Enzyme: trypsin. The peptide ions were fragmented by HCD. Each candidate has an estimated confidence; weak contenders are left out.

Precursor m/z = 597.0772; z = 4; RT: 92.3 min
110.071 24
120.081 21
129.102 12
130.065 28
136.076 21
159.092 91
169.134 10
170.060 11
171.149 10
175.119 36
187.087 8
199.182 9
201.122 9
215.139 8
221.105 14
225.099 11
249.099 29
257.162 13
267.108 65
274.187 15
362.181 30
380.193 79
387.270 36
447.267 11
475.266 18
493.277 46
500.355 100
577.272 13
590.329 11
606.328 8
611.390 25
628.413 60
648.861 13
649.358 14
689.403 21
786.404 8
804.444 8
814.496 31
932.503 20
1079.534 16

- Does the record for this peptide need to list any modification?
  Yes - oxidation on M14.

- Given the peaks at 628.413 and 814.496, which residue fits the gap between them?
  The residue matching the gap of 186.083 is tryptophan (W), residue mass 186.079.

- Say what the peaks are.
  - 110.071: imm H
- 159.092: imm W
- 175.119: y1
- 225.099: internal SH
- 249.099: b2-H2O
- 257.162: y2-NH3
- 267.108: b2
- 274.187: y2
- 362.181: b3-H2O
- 380.193: b3
- 387.270: y3
- 475.266: b4-H2O
- 493.277: b4
- 500.355: y4
- 590.329: b5
- 611.390: y5-NH3
- 628.413: y5
- 648.861: b12++
- 649.358: b12++ iso1
- 689.403: b6
- 786.404: b14++
- 814.496: y6

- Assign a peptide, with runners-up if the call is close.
  1) EHIIPVVVSHNAQM(ox)WQLLVR 99%

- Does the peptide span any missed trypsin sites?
  There are none.